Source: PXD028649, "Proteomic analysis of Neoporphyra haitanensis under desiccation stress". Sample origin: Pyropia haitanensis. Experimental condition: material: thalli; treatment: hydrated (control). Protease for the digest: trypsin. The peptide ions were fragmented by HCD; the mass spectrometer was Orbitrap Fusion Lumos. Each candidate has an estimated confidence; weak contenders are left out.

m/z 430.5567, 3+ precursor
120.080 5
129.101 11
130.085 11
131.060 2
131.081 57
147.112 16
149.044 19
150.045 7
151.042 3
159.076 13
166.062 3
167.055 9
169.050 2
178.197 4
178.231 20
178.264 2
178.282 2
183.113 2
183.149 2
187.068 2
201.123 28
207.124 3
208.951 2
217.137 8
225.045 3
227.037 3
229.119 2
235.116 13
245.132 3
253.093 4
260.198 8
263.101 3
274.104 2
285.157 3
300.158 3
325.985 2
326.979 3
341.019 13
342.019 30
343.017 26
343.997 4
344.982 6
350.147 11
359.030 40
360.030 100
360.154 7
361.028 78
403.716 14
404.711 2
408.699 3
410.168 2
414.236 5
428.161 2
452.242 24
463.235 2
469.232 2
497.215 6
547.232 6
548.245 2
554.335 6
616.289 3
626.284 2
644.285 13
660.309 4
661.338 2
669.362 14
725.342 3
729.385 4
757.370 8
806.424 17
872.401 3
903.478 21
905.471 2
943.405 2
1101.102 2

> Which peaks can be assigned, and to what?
[(120.080, "F immonium"), (129.101, "y1-18"), (130.085, "y1-17"), (131.081, "a2"), (147.112, "y1"), (159.076, "b2"), (260.198, "y2"), (274.104, "b3"), (300.158, "internal ADL"), (350.147, "internal PHD"), (403.716, "y6^2+"), (452.242, "y7^2+"), (463.235, "internal DLPH"), (497.215, "internal PHDF"), (547.232, "internal HDFF"), (554.335, "y4"), (644.285, "internal PHDFF"), (669.362, "y5"), (757.370, "internal PHDFFL"), (806.424, "y6"), (903.478, "y7")]

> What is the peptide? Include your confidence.
SADLPHDFFLK (99%)

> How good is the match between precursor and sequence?
Referenced to the computed m/z of 430.5557, the error is +2.4 ppm.

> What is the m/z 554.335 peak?
At m/z 554.335: y4, corresponding to the last 4 residues (FFLK), charge 1+.